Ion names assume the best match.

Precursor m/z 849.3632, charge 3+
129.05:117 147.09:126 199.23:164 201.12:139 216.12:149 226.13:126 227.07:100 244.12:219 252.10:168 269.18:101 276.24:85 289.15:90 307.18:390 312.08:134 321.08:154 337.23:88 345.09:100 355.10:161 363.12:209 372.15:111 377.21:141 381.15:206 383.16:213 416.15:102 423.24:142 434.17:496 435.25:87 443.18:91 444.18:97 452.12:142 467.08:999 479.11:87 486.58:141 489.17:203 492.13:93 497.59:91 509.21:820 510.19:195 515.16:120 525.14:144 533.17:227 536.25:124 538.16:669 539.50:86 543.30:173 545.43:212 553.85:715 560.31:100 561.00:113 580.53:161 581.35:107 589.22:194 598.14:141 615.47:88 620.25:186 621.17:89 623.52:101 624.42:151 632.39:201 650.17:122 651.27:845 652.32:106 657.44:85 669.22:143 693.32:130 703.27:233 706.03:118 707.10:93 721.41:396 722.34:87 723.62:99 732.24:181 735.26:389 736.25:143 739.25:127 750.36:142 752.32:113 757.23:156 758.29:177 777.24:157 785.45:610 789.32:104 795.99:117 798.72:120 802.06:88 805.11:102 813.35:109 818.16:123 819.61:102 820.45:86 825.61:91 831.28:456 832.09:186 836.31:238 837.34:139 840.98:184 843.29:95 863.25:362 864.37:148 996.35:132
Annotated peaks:
147.09	y1 +K
377.21	y3 +TE
434.17	y4 +G
533.17	y5 +V
620.25	y6 +S
721.41	y7 +T
836.31	y8 +D
996.35	y9 +C[Carbamidomethyl]
785.45	y15 2+
252.10	b2 +NH
381.15	b3 +E
509.21	b4 +Q
735.26	b6 +PE
863.25	b7 +Q
489.17	b8 2+ +N
553.85	b9 2+ +E
732.24	b13 2+
129.05	y1-H2O
416.15	y4-H2O
703.27	y7-H2O
363.12	b3-H2O
492.13	b4-NH3
589.22	b5-NH3 or b10 2+
435.25	y4 M+1
510.19	b4 M+1
621.17	y6 M+1
722.34	y7 M+1
736.25	b6 M+1
837.34	y8 M+1
864.37	b7 M+1
Candidate peptides:
1) NHEQPEQNEASQASC[Carbamidomethyl]DTSVGTEK	confident
Formula: C99H156N32O45S
Matched intensity: 39%
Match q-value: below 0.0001
Neutral mass: 2545.068 Da
Order taken from the database: N1-H2, P5-E6, A10-A13, T21-E22

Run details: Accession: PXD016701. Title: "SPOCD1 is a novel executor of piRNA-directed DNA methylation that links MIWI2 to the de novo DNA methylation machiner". The material is from Mus musculus. Conditions of this sample: material: foetal testis; time: embryonic day 16.5; genotype: Spocd1 HA-tagged (Spocd1HA/+); treatment: benzonase; extract: anti-HA immunoprecipitation. The proteins were cleaved with trypsin. The mass spectrometer used was Orbitrap Fusion Lumos, with HCD as the fragmentation method. The fragment scans are low resolution (about ±0.5 m/z).